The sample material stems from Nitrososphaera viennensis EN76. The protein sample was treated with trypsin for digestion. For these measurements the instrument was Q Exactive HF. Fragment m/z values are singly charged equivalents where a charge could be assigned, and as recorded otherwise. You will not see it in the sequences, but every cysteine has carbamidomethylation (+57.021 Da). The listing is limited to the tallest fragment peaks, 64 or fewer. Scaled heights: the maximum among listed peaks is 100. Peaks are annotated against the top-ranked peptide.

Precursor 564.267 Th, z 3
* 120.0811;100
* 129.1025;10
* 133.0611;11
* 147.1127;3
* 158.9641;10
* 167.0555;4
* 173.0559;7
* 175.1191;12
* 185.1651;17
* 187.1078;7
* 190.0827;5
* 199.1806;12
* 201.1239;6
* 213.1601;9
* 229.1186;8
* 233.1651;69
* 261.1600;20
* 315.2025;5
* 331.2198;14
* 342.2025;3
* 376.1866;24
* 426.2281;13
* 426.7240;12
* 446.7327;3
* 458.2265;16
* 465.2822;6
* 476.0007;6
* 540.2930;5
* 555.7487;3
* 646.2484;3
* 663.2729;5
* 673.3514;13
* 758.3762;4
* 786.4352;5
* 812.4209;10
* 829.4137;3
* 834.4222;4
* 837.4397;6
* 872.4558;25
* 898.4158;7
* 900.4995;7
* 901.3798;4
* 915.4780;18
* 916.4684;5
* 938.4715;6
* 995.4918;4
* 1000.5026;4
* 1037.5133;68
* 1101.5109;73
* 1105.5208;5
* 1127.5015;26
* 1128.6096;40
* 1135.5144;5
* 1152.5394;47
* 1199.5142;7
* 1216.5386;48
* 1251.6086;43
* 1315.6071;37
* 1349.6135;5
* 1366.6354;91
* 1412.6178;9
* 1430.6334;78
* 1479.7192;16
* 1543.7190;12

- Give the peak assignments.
  120.0811: imm. F, 1366.6354: y12-CH4SO, 1430.6334: y12, 1101.5109: y9, 233.1651: a2, 1037.5133: y9-CH4SO, 1216.5386: y10, 1152.5394: y10-CH4SO, 1251.6086: y11-CH4SO, 1315.6071: y11, 376.1866: b3, 261.1600: b2, 458.2265: y7^2, 1479.7192: y13-CH4SO, 331.2198: y2, 426.2281: y7-CH4SO^2, 1543.7190: y13, 175.1191: y1, 1412.6178: y12-H2O, 229.1186: internal LD, 173.0559: internal N[Deamidated]G, 1199.5142: y10-NH3, 898.4158: y7-NH3, 201.1239: internal LD-CO, 540.2930: y4-NH3

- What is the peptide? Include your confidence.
  1. FLDVN[Deamidated]GEPM[Oxidation]NPERR: probable

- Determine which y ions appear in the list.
  y1, y2, y7, y9, y10, y11, y12 and y13.

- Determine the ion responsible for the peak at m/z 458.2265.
  The signal at m/z 458.2265 corresponds to y7^2, namely the last 7 residues (PMNPERR), charge 2+.

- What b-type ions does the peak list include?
  b2 and b3.

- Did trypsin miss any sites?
  The sequence shows 1: after R13.